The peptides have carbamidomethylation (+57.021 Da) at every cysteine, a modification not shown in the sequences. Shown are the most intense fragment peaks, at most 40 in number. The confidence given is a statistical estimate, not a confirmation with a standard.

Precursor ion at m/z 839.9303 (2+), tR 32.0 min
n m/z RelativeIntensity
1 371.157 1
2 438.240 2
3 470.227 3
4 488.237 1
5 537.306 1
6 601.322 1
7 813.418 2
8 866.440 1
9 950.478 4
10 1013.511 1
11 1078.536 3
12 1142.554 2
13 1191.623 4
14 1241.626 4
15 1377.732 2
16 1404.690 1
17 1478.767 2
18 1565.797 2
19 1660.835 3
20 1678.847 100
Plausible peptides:
1. (ac)-ASTSVLQHFEVYQK 0.99
Modifications: acetylation on the N-terminus | Chemical formula: C76H115N19O24 | Mass error: +5.8 ppm | Share of listed intensity explained: 98% | Cleavages seen: 11 of 13 | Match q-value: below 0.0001 | Precursor neutral mass: 1677.846 Da | Order taken from the database: S4-V5, Q13-K14
Labelled peaks: y3 at 438.240, y4 at 537.306, y6 at 813.418, y7 at 950.478, y8 at 1078.536, y9 at 1191.623, y11 at 1377.732, y12 at 1478.767, y13 at 1565.797, b5 at 488.237, b6 at 601.322, b8 at 866.440, b9 at 1013.511, b10 at 1142.554, b11 at 1241.626, b12 at 1404.690, b4-H2O at 371.157, b5-H2O at 470.227, prec at 1678.847

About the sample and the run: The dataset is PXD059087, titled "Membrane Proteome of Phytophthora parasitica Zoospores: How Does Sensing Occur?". Sample species: Phytophthora nicotianae. Sample conditions: material: zoospore flagella membrane fraction; time: zoospore stage; medium: V8 liquid medium, then 2% water agar for 7 days, zoospores released in water; extract: membrane-enriched (Mem-PER), SDS-PAGE gel band in-gel tryptic digest. The peptides come from proteins digested with trypsin. What were the spectra measured on? timsTOF Pro.